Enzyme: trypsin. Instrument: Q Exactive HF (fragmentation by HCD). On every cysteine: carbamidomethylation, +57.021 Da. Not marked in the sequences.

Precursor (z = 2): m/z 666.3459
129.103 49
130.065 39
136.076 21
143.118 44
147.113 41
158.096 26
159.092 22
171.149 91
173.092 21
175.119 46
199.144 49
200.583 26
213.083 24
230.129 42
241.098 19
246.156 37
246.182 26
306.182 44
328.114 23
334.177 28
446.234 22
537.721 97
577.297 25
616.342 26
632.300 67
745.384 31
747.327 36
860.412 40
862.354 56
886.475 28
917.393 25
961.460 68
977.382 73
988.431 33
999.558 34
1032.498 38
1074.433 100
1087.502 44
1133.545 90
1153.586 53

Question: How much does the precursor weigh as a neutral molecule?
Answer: Neutral mass: 1330.677 Da; formula: (m/z − 1.00728) × 2.

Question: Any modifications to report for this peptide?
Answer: No modification to report.

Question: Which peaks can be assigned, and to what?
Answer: y1 +R at 175.119, y5 at 616.342, y6 +E at 745.384, y7 +D at 860.412, y8 +T at 961.460, y9 +A at 1032.498, y10 +T at 1133.545, b2 +VV at 199.144, a2 at 171.149

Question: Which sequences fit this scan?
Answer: VVTATDEAELQR (99%)
Likely also present: WAPDDDGEAEAR (2+), giving y2 at 246.156, y4 at 446.234, y6 at 632.300, y7 at 747.327, y8 at 862.354, y9 at 977.382, y10 at 1074.433